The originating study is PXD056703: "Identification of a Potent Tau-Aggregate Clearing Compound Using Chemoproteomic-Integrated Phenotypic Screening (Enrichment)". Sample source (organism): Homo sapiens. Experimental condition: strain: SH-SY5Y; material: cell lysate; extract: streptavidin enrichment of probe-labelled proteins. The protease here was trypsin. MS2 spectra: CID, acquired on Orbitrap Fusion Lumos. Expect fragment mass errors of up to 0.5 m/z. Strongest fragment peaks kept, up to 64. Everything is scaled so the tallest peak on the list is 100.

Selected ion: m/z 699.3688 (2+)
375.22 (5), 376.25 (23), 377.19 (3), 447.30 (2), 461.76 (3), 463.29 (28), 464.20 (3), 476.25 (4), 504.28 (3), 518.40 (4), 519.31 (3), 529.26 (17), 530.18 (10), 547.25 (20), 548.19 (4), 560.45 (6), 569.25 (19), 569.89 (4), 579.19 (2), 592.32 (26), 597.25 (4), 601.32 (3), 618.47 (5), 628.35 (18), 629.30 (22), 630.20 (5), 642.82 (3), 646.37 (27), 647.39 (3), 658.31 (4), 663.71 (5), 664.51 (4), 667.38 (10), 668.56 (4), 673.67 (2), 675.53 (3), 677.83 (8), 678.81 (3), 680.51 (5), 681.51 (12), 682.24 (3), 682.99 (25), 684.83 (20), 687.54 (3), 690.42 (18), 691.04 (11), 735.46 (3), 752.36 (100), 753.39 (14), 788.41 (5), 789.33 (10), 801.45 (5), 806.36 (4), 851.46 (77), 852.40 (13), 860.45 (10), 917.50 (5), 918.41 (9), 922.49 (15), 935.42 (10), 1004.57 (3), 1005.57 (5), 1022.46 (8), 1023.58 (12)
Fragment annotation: 376.25 = y1, 463.29 = y2, 592.32 = y3, 752.36 = y4, 851.46 = y5, 922.49 = y6, 461.76 = y6^2+, 1023.58 = y7, 569.25 = y8^2+, 642.82 = y9^2+, 375.22 = b3, 476.25 = b4, 547.25 = b5, 646.37 = b6, 806.36 = b7, 935.42 = b8, 1022.46 = b9, 529.26 = b5-18, 628.35 = b6-18, 629.30 = b6-17, 788.41 = b7-18, 789.33 = b7-17, 917.50 = b8-18, 918.41 = b8-17, 690.42 = precursor-18^2+, 377.19 = y1 M+1, 464.20 = y2 M+1, 548.19 = b5 M+1, 630.20 = b6-17 M+1, 647.39 = b6 M+1, 753.39 = y4 M+1, 852.40 = y5 M+1
Peptide call: LFNTAVC[Carbamidomethyl]ESK[TMT6plex] (high, 99%)
Modifications: carbamidomethylation on C7 and a TMT 6/10/11-plex tag on K10; Molecular formula: C58[13C]4H101N14[15N]O19S; Calculated mass: 1396.7223 Da; Precursor error: +0.5 ppm; Protein match: N-alpha-acetyltransferase 15, NatA auxiliary subunit (NAA15, Q9BXJ9); Residues: 715-724; Taxon: Homo sapiens; Order not shown by the fragments: none